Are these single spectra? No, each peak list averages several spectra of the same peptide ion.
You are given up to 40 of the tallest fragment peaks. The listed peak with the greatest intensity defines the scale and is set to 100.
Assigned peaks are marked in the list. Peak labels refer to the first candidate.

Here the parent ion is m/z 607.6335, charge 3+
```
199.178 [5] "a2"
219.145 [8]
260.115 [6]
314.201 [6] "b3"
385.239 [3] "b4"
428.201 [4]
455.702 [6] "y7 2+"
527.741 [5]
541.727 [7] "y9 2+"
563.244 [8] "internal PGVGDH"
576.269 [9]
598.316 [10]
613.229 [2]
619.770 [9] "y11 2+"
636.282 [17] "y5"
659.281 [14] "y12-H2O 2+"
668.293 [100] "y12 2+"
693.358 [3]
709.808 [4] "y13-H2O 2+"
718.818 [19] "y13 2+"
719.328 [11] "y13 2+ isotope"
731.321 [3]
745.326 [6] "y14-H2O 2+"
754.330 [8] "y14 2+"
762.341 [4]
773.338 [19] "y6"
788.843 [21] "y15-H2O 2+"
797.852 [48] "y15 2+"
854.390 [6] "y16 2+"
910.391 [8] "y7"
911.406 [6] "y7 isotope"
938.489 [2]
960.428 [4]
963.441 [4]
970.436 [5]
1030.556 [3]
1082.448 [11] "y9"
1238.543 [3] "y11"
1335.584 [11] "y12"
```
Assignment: IISATPGVGDHHGC(cam)PFR
P(correct): 0.99
Not ruled out: none
Modified residues: carbamidomethylation on C14; Formula: C79H121N25O23S; Matched intensity: 83%; Bonds covered: 10 of 16

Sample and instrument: The sample originates from Zea mays. Fragmentation = CID.